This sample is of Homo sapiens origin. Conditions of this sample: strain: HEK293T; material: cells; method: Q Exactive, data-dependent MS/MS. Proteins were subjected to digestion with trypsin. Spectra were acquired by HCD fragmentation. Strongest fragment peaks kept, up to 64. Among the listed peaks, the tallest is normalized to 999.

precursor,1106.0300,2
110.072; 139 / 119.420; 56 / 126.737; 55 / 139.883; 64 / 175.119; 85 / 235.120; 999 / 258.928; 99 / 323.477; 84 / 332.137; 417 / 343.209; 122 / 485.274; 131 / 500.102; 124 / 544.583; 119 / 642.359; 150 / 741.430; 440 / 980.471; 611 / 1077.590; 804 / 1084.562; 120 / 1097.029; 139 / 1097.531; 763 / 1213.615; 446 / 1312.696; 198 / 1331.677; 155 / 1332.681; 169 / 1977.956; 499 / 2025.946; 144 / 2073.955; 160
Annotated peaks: 175.12 is y_1; 343.21 is y_3; 642.36 is y_6; 741.43 is y_7; 1084.56 is y_10; 1213.62 is y_11; 1312.70 is y_12; 235.12 is b_2; 980.47 is y_18-NH3 2+; 332.14 is b_3-H2O; 1097.03 is precursor-H2O 2+; 1097.53 is precursor-NH3 2+; 110.07 is immonium H
Leading candidate: HPDADSLYVEEVDVGEIAPR
Confidence: good, 90%
Modifications: none; Chemical formula: C96H147N25O35; Error: -1.7 ppm; Explained intensity: 63%; Bonds covered: 8 of 19; Protein's organism: Homo sapiens; Order not shown by the fragments: H1-P2, D3-Y8, E11-D13, G15-I17, A18-P19